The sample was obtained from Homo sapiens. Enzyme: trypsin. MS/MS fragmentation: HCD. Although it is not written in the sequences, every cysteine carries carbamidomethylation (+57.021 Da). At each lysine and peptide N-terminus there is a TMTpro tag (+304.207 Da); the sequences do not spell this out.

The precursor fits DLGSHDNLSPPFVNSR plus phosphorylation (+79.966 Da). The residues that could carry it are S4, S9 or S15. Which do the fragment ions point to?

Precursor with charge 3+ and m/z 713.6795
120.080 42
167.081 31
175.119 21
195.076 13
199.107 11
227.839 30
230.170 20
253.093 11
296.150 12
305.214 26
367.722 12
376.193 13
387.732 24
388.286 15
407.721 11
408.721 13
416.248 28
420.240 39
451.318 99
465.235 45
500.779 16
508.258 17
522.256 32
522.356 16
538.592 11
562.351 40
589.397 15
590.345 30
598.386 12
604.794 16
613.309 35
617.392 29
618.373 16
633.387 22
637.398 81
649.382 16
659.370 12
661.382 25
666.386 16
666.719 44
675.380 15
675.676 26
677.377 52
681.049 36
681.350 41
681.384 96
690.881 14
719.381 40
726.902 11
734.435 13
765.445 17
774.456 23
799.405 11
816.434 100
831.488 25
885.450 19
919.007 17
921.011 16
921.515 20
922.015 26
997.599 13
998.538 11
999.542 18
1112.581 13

With the modification on S9 there is a fit to b6 2+ at 465.235, b7 2+ at 522.256 and b4 at 677.377; with it on S4 there is not. y3 at 376.193, y7 2+ at 408.721 and y7 at 816.434 can be matched with the modification on S9, but not with it on S15. The modification is assigned to S9: DLGSHDNLS(+79.97)PPFVNSR.

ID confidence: 99%
Peaks accounted for:
ion	m/z
immonium F	120.080
y1	175.119
cleaved tag	305.214
y3	376.193
b5 2+	407.721
y7 2+	408.721
b1	420.240
b6 2+	465.235
b7 2+	522.256
a3	562.351
b3	590.345
b9-H3PO4 2+	613.309
a4	649.382
b4-H2O	659.370
b4	677.377
y6	719.381
y7-NH3	799.405
y7	816.434
y8-H3PO4	885.450
y9-H3PO4	998.538
y10-H3PO4	1112.581